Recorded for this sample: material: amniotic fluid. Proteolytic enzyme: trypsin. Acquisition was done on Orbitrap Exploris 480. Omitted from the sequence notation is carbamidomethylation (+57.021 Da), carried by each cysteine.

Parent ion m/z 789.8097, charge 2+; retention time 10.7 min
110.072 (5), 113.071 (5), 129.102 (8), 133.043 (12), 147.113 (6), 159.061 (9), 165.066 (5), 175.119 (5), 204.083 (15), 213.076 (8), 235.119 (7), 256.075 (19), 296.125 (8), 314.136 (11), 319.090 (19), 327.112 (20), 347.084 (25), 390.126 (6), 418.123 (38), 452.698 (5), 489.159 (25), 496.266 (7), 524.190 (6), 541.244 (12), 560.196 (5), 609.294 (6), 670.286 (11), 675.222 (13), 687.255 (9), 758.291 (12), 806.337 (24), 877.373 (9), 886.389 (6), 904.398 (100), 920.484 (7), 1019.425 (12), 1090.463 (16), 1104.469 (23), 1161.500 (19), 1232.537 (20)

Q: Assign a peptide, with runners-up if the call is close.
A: [Delta:H(2)C(2)]-CCAAADPHECYAK (confidence 0.90)

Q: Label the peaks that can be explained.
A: 110.072 = imm. H | 129.102 = y1-H2O+ | 133.043 = imm. C(cam) | 147.113 = y1+ | 159.061 = a1+ | 235.119 = internal PH | 319.090 = a2+ | 347.084 = b2+ | 390.126 = a3+ | 418.123 = b3+ | 452.698 = y7++ | 489.159 = b4+ | 524.190 = internal PHEC | 541.244 = y4+ | 560.196 = b5+ | 670.286 = y5+ | 675.222 = b6+ | 687.255 = internal PHECY | 758.291 = internal PHECYA | 886.389 = y7-H2O+ | 904.398 = y7+ | 1019.425 = y8+ | 1090.463 = y9+ | 1161.500 = y10+ | 1232.537 = y11+